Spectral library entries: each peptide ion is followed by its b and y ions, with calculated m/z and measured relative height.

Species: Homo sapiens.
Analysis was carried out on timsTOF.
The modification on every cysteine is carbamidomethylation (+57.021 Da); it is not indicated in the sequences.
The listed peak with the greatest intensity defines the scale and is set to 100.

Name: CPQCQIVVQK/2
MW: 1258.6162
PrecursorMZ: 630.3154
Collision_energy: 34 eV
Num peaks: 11
374.240 86 y3
386.149 99 b3
473.308 70 y4
674.238 75 b5
714.451 81 y6
787.323 100 b6
874.482 46 y7
886.391 60 b7
985.459 62 b8
1002.540 37 y8
1113.518 74 b9

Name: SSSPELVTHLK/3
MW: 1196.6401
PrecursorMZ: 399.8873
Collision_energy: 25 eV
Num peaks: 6
262.103 50 b3
498.303 89 y4
597.372 100 y5
710.456 29 y6
839.499 40 y7
936.551 25 y8

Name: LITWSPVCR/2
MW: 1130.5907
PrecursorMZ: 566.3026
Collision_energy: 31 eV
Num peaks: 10
227.175 16 b2
328.223 26 b3
434.218 13 y3
514.302 16 b4
531.271 98 y4
601.334 11 b5
618.303 90 y5
804.382 37 y6
905.430 100 y7
1018.514 15 y8

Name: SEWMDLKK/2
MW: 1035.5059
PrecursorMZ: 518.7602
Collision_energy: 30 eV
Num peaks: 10
275.208 29 y2
388.292 50 y3
403.161 49 b3
503.319 47 y4
534.202 49 b4
634.359 64 y5
649.229 26 b5
762.313 42 b6
820.439 100 y6
949.481 23 y7

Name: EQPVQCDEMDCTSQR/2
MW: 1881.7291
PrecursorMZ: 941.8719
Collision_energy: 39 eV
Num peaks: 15
258.108 73 b2
390.210 33 y3
454.230 57 b4
491.257 100 y4
582.288 66 b5
651.288 25 y5
742.319 21 b6
766.315 23 y6
857.346 16 b7
897.355 29 y7
1026.398 40 y8
1141.425 66 y9
1301.455 38 y10
1429.514 45 y11
1625.635 24 y13

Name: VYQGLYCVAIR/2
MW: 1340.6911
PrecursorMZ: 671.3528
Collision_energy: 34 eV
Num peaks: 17
263.139 37 b2
288.203 11 y2
359.240 50 y3
391.198 49 b3
448.219 33 b4
458.309 27 y4
561.303 44 b5
618.339 64 y5
724.366 16 b6
781.403 100 y6
884.397 9 b7
894.487 72 y7
951.508 66 y8
1054.503 15 b9
1079.567 96 y9
1167.587 16 b10
1242.630 26 y10

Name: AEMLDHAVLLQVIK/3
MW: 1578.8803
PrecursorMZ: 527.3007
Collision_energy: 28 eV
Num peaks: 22
260.197 18 y2
349.152 50 b6(2+)
357.250 36 y6(2+)
359.265 38 y3
442.302 9 y8(2+)
487.324 76 y4
510.832 25 y9(2+)
568.345 41 y10(2+)
600.408 44 y5
624.887 59 y11(2+)
690.408 100 y12(2+)
713.492 25 y6
754.929 48 y13(2+)
768.334 28 b7
812.560 15 y7
867.403 14 b8
883.598 29 y8
980.487 21 b9
1020.656 18 y9
1093.571 12 b10
1135.683 22 y10
1221.630 18 b11

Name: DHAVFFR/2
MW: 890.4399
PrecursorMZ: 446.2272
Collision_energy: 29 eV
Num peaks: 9
253.093 11 b2
322.187 7 y2
324.130 24 b3
423.199 9 b4
469.256 14 y3
568.324 50 y4
570.267 14 b5
639.361 100 y5
717.336 16 b6

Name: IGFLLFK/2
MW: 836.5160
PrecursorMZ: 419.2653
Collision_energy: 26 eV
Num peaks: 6
294.181 87 y2
318.181 55 b3
407.265 27 y3
431.265 31 b4
667.418 47 y5
724.439 100 y6

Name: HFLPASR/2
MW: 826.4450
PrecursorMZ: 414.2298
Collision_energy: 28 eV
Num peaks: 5
285.135 34 b2
398.219 30 b3
430.241 91 y4
543.325 85 y5
690.393 100 y6

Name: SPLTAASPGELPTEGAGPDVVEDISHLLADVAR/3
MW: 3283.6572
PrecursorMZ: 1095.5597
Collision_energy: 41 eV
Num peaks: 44
298.176 16 b3
345.224 14 y3
399.224 20 b4
460.251 7 y4
470.261 30 b5
531.289 7 y5
541.298 43 b6
547.819 18 y10(2+)
605.333 14 y11(2+)
628.330 100 b7
644.373 18 y6
669.854 24 y12(2+)
719.388 14 y13(2+)
725.383 7 b8
757.457 10 y7
782.404 17 b9
874.963 23 y16(2+)
894.516 12 y8
903.473 16 y17(2+)
911.447 21 b10
938.992 18 y18(2+)
967.503 7 y19(2+)
981.548 5 y9
1024.531 21 b11
1032.024 7 y20(2+)
1094.632 4 y10
1131.074 34 y22(2+)
1187.616 16 y23(2+)
1209.659 8 y11
1222.631 18 b13
1252.137 20 y24(2+)
1280.648 15 y25(2+)
1329.174 50 y26(2+)
1338.701 16 y12
1351.674 5 b14
1372.691 56 y27(2+)
1377.695 9 b28(2+)
1408.209 27 y28(2+)
1408.695 12 b15
1443.728 12 y29(2+)
1470.727 10 b30(2+)
1494.251 11 y30(2+)
1536.754 3 b17
1555.780 10 b32(2+)

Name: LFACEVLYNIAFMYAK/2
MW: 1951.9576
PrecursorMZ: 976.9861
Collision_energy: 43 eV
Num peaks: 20
261.160 42 b2
332.197 37 b3
381.213 100 y3
492.228 26 b4
512.254 37 y4
621.270 41 b5
659.322 46 y5
720.339 40 b6
730.359 34 y6
833.423 21 b7
843.443 29 y7
957.486 55 y8
996.486 20 b8
1110.529 34 b9
1120.550 40 y9
1233.634 33 y10
1294.650 31 b11
1332.702 48 y11
1461.745 28 y12
1692.812 14 y14

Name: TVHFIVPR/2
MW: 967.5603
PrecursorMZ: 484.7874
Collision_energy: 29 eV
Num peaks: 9
272.172 35 y2
338.182 90 b3
371.240 18 y3
484.324 36 y4
485.251 63 b4
631.393 100 y5
697.403 29 b6
768.452 92 y6
794.456 24 b7

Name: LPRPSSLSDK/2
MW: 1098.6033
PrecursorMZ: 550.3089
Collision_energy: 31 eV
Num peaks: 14
262.140 50 y2
349.172 48 y3
367.245 29 b3
462.256 48 y4
549.288 32 y5
551.330 45 b5
636.320 25 y6
638.362 20 b6
733.373 54 y7
751.446 69 b7
838.478 63 b8
889.474 16 y8
953.505 100 b9
986.527 36 y9